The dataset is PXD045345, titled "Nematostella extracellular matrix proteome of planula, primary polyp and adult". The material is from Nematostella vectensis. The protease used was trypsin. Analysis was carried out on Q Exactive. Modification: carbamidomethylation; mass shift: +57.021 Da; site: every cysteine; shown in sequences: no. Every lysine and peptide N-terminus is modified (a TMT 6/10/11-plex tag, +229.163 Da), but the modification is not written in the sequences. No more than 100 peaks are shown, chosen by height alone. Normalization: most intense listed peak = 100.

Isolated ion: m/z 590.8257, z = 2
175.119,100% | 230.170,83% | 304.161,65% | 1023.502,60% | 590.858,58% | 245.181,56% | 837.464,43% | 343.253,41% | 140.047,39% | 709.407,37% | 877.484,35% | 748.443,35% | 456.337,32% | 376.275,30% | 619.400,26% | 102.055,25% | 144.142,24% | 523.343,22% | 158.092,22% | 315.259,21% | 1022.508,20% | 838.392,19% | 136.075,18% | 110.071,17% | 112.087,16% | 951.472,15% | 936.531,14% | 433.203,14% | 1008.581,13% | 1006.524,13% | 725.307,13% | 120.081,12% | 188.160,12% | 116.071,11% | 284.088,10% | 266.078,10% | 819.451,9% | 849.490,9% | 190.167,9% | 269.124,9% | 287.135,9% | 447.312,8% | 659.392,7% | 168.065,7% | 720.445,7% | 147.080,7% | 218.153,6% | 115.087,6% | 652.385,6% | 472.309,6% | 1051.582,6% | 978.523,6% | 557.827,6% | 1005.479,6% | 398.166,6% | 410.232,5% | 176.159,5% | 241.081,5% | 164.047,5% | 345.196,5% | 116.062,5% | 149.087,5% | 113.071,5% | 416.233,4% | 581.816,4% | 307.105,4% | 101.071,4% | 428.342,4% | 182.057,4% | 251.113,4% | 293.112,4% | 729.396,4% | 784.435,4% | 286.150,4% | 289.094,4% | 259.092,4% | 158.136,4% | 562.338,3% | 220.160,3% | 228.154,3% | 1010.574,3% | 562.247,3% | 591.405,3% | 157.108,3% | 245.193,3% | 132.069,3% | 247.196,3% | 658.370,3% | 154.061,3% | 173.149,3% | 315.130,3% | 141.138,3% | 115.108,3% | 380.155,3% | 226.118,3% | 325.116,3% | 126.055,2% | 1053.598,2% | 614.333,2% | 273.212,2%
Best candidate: LIYEEER [0.99]
Mods: only the fixed ones
Calculated monoisotopic mass: 1179.6338 Da
Mass error: +2.5 ppm
Intensity explained: 45%
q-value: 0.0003
Source protein: Uncharacterized protein (NEMVEDRAFT_v1g246748, A7SQE6)
Residues: 1575-1581
Precursor neutral mass: 1179.637 Da
Residues the ladder does not order: none
Assignments: 175.119: y(1)+; 230.170: cleaved tag; 304.161: y(2)+; 343.253: b(1)+; 877.484: b(5)+; 748.443: b(4)+; 456.337: b(2)+; 619.400: b(3)+; 102.055: imm E; 158.092: y(1)-NH3+; 315.259: a(1)+; 838.392: y(6)+; 136.075: imm Y; 112.087: imm R-NH3; 433.203: y(3)+; 1006.524: b(6)+; 725.307: y(5)+; 849.490: a(5)+; 287.135: y(2)-NH3+; 720.445: a(4)+; 581.816: p-H2O++; 428.342: a(2)+; 286.150: y(2)-H2O+; 562.247: y(4)+; 157.108: y(1)-H2O+